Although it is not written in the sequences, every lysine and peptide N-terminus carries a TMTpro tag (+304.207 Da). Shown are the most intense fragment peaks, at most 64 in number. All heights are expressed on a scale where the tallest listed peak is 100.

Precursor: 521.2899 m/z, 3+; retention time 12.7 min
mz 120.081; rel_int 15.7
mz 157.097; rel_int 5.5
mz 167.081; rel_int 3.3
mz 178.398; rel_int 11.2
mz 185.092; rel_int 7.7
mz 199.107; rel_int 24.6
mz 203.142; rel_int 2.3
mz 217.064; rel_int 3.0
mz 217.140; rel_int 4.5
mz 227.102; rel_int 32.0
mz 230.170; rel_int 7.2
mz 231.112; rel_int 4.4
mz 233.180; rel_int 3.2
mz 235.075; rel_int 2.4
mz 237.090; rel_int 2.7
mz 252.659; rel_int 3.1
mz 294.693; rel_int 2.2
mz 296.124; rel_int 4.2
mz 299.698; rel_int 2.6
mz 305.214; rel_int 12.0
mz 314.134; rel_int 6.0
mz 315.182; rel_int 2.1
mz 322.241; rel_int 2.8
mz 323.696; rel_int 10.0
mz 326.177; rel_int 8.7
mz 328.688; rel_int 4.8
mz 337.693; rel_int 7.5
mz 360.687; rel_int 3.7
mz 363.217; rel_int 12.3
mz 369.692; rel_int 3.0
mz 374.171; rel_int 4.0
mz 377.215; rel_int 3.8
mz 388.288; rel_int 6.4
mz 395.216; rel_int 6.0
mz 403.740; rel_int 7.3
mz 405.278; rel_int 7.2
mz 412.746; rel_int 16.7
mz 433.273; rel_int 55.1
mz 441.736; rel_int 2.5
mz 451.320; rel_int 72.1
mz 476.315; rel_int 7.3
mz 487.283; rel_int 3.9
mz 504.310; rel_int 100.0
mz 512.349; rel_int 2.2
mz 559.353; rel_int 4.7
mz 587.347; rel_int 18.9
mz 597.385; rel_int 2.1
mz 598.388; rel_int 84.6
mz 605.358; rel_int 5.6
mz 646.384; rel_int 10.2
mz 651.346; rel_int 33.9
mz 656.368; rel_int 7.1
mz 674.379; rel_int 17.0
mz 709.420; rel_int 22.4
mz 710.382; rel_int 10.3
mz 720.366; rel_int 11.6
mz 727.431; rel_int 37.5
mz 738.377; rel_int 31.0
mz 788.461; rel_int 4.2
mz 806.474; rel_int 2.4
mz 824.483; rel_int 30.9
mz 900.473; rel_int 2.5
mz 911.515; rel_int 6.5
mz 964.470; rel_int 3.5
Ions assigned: [(451.32, "y1"), (598.39, "y2"), (299.70, "y2++"), (727.43, "y3"), (824.48, "y4"), (412.75, "y4++"), (911.52, "y5"), (433.27, "b1"), (504.31, "b2"), (651.35, "b3"), (738.38, "b4"), (964.47, "b6"), (709.42, "y3-H2O"), (806.47, "y4-H2O"), (403.74, "y4-H2O++"), (487.28, "b2-NH3"), (587.35, "b3-CH4SO"), (674.38, "b4-CH4SO"), (720.37, "b4-H2O"), (900.47, "b6-CH4SO"), (405.28, "a1"), (476.32, "a2"), (710.38, "a4"), (157.10, "int SP-CO"), (167.08, "int SP-H2O"), (185.09, "int SP"), (199.11, "int PE-CO"), (217.06, "int M[Oxidation]S-H2O"), (227.10, "int PE"), (235.08, "int M[Oxidation]S"), (296.12, "int SPE-H2O"), (314.13, "int SPE"), (374.17, "int PEF"), (120.08, "imm(F)"), (305.21, "whole tag")]
Proposed peptides:
1) QAM[Oxidation]SPEFK [high]
Modifications: oxidation on M3
Theoretical neutral mass: 1560.8467 Da
Backbone bonds with an ion: 7 of 7
Protein's organism: Saccharomyces cerevisiae
Residues the ladder does not order: none

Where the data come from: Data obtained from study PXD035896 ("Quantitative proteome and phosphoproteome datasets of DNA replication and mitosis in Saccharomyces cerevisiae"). Biological source: Saccharomyces cerevisiae. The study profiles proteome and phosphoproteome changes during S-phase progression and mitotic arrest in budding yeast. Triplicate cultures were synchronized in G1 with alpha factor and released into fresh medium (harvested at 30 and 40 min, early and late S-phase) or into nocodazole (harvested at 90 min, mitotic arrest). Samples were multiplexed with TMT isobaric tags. Recorded for this sample: strain: W303; material: cells; genotype: wild type; medium: YEPD (yeast extract, peptone, glucose); method: TMT isobaric labelling. Peptides were produced with trypsin as the protease. Precursor fragmentation: HCD.